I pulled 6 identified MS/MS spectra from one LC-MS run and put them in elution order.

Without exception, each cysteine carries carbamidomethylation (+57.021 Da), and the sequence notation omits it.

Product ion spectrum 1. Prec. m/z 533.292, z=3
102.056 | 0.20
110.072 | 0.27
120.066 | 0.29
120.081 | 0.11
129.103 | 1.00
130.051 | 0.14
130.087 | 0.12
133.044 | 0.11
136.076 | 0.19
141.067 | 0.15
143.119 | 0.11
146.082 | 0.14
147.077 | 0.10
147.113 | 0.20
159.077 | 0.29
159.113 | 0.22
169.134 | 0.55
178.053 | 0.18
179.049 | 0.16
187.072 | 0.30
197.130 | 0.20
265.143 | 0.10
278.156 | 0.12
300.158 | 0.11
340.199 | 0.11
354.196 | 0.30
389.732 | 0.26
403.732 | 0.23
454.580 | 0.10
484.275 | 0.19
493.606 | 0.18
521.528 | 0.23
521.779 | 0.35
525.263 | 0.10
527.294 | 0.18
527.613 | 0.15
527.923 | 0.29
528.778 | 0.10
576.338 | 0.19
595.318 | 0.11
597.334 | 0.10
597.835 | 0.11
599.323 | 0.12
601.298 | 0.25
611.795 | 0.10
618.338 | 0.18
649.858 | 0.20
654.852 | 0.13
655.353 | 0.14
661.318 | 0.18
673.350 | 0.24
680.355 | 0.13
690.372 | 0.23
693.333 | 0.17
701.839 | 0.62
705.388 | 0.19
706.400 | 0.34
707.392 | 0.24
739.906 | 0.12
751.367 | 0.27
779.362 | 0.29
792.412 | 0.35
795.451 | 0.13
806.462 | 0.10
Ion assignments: y1 +T (120.066) | y6 (576.338) | y7 +E (705.388) | y8 +S (792.412) | y13^2 (649.858) | y14^2 +L (706.400) | b2 +GE (187.072) | b3 +L (300.158) | b7 (707.392) | b7^2 (354.196) | b8 +V (806.462) | b8^2 (403.732) | b13^2 (654.852) | b14^2 +A (690.372) | b15^2 +V (739.906) | y1-18 (102.056) | b6-18 (618.338) | a2 (159.077) | prec-18^3 (527.294) | prec-17^3 (527.613) | imm. H (110.072) | b13^2 13C (655.353)
Peptide matches: {"GELAKHAVSEGTKAVT": "99%"}

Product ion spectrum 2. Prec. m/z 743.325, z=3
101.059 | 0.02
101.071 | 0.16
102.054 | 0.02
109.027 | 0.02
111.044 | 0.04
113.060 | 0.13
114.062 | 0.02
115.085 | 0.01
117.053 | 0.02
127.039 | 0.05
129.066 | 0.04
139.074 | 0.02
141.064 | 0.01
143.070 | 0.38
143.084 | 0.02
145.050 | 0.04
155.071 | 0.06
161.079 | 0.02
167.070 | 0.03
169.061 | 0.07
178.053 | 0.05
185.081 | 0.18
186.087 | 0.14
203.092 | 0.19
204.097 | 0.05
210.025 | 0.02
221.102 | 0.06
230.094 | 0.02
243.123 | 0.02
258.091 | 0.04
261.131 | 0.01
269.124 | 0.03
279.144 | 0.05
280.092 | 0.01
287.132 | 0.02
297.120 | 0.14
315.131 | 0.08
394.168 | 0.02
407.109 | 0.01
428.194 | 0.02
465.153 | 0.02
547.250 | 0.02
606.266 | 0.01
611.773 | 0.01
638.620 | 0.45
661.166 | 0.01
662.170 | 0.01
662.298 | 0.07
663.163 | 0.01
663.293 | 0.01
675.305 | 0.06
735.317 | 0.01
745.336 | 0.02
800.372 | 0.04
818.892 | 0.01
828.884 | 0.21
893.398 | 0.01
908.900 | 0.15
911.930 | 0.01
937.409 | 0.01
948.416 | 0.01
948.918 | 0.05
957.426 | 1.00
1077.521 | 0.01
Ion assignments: y8 (937.409) | y9^2 +R (547.250) | y10^2 +E (611.773) | y11^2 +T (662.298) | y13^2 +IY (800.372) | y14^2 +G (828.884) | y15^2 +C (908.900) | y16^2 +P (957.426) | y16^3 (638.620) | b3 +EGQ (315.131) | y1-18 (129.066) | y12-17^2 (735.317) | y16-18^2 (948.416) | y16-17^2 (948.918) | b2-18 (169.061) | b3-18 (297.120) | b4-18 (394.168) | a1 (102.054) | a3 (287.132) | int. GQ (186.087) | int. PC-28 (230.094) | int. PC (258.091) | int. PCGI (428.194) | imm. Q (101.071)
Peptide matches: {"EGQPCGIYTERCGSGLRCQ": "90%"}

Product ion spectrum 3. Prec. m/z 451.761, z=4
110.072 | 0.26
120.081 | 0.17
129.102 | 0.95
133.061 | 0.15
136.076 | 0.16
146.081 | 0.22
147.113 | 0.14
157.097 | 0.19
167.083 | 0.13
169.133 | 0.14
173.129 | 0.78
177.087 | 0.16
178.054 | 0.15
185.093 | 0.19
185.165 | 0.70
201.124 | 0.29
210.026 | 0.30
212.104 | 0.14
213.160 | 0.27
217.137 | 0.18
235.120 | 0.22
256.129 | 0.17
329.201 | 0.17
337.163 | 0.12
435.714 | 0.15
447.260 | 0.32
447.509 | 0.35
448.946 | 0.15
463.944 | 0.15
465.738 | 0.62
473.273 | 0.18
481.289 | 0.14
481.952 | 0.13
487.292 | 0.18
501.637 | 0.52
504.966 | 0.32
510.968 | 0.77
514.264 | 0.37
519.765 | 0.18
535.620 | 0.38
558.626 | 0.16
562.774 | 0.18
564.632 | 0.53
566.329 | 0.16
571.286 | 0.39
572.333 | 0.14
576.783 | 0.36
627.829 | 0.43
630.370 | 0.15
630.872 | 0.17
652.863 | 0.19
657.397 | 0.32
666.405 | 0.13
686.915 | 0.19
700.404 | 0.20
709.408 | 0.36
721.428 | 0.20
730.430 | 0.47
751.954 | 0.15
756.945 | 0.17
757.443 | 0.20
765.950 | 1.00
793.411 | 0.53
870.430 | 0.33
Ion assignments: y2 +SA (177.087) | y8 (757.443) | b4 (337.163) | b13^2 (630.370) | b14^2 +I (686.915) | b15^2 +S (730.430) | b15^3 (487.292) | b16^2 +A (765.950) | b16^3 (510.968) | b18^3 +PS (572.333) | y3-18 (256.129) | b15-18^2 (721.428) | b16-18^2 (756.945) | prec-18^4 (447.260) | prec-17^4 (447.509) | imm. H (110.072) | b13^2 13C (630.872)
Peptide matches: {"AGAHLQGGAKRVIISAPSA": "90%"}

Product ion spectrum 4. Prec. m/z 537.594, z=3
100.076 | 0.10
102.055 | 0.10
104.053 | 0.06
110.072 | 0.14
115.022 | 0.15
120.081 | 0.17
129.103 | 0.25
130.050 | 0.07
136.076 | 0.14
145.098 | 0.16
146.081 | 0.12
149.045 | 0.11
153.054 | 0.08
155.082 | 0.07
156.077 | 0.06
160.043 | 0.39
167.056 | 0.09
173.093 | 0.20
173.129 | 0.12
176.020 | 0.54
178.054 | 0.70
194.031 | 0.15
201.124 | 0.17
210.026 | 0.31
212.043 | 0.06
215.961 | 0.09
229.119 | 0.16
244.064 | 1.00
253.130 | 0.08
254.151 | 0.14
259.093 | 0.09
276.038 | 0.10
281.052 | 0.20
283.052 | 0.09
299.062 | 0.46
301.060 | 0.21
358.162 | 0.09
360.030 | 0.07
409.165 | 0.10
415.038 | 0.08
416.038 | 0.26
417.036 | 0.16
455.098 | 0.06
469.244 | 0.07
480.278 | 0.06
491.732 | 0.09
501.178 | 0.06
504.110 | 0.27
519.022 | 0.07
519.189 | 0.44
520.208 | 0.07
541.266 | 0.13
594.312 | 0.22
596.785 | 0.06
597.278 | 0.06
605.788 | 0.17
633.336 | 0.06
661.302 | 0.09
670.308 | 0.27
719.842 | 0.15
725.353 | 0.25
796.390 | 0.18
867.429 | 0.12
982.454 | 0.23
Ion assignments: y1 +H (156.077) | y2 +P (253.130) | y5 +NAR (594.312) | y6 +M (725.353) | y7 +A (796.390) | y8 +A (867.429) | y9 +D (982.454) | y9^2 (491.732) | y10^2 +V (541.266) | y11^2 +E (605.788) | y12^2 +E (670.308) | y13^2 +V (719.842) | b2 +AT (173.093) | y11-18^2 (596.785) | y11-17^2 (597.278) | y12-18^2 (661.302) | b2-18 (155.082) | b3-18 (254.151) | a2 (145.098) | int. VEE (358.162) | imm. E (102.055) | imm. M (104.053) | imm. H (110.072)
Peptide matches: {"ATVEEVDAAMNARPH": "99%"}

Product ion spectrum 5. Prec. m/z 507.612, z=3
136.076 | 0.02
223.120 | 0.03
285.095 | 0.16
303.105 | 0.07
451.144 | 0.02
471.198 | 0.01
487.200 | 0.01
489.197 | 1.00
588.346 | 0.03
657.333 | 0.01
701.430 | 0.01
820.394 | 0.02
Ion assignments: y5 (588.346) | y6 +L (701.430) | b6 (657.333) | b7 +Y (820.394) | imm. Y (136.076)
Peptide matches: {"NDRLASYLDKVRA": "90%"}

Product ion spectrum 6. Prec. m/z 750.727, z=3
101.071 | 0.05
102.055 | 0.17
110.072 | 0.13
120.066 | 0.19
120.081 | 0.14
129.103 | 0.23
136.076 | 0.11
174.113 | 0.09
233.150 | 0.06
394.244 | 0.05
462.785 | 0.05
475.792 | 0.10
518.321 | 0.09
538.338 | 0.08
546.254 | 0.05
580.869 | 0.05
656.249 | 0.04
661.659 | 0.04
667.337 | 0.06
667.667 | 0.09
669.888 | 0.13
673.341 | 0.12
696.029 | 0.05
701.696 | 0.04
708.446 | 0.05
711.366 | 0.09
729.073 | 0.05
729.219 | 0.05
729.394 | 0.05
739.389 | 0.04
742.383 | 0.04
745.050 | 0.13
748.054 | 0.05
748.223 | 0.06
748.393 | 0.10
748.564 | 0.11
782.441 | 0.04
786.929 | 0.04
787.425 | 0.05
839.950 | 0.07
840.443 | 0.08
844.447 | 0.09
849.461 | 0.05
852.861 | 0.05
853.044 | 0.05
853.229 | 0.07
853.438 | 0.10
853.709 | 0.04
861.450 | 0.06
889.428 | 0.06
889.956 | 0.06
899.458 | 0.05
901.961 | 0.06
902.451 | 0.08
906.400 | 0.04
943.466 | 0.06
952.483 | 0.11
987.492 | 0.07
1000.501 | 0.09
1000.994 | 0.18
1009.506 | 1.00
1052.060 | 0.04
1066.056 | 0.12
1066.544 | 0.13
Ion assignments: y1 +T (120.066) | y2 +I (233.150) | b6 (656.249) | b8 +IH (906.400) | b14^2 (786.929) | b15^2 +D (844.447) | b16^2 +D (901.961) | b17^2 +T (952.483) | b18^2 +N (1009.506) | b19^2 +I (1066.056) | y1-18 (102.055) | b17-18^2 (943.466) | b18-18^2 (1000.501) | b18-17^2 (1000.994) | prec-17^3 (745.050) | imm. Q (101.071) | imm. H (110.072) | b14^2 13C (787.425)
Peptide matches: {"[Gln->pyro-Glu]-QSVENDIHGLRKVIDDTNIT": "90%"}

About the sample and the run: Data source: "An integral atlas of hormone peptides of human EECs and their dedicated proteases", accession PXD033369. Sampled organism(s): Homo sapiens. Lysates: urea lysis, methanol/chloroform peptide extraction; supernatants acidified. Reduction/alkylation, Oasis HLB SPE. Nano-LC C18 (Poroshell 50 cm), 95 min gradient, Orbitrap Exploris 480 DDA, stepped HCD. Sample details: genotype: wild type. Digestion protocol: none (no protease). The measurements were made on Orbitrap Exploris 480.